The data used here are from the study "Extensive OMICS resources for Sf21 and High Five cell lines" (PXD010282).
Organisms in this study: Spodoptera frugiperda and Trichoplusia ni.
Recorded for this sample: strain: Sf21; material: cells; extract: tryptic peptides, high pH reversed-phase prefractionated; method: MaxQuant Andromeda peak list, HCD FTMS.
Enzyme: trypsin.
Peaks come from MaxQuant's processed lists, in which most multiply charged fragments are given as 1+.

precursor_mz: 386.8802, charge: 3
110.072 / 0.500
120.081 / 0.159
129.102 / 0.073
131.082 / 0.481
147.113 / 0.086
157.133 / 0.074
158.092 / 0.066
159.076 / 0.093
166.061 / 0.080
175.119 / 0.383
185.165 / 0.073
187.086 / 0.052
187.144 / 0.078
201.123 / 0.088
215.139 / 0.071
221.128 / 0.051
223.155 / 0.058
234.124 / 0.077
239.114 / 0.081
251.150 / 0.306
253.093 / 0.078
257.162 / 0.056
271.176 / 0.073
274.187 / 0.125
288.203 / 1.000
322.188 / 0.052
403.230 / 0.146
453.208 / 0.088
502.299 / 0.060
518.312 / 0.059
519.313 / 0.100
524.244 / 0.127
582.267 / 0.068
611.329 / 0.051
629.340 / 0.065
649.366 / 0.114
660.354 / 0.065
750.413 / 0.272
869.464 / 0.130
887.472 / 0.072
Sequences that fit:
  SALHTFVDLR - confident, 99%
Mass error: -0.5 ppm; Intensity explained: 71%; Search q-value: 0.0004; Measured neutral mass: 1157.619 Da; Residues the ladder does not order: S1-A2
Annotated peaks: {"imm H": 110.072, "imm F": 120.081, "a2": 131.082, "y1-NH3": 158.092, "b2": 159.076, "y1": 175.119, "internal LH-CO": 223.155, "internal HT": 239.114, "internal LH": 251.150, "y2-NH3": 271.176, "y2": 288.203, "internal ALH": 322.188, "y3": 403.230, "y4": 502.299, "y5": 649.366, "y6": 750.413, "y7-H2O": 869.464, "y7": 887.472}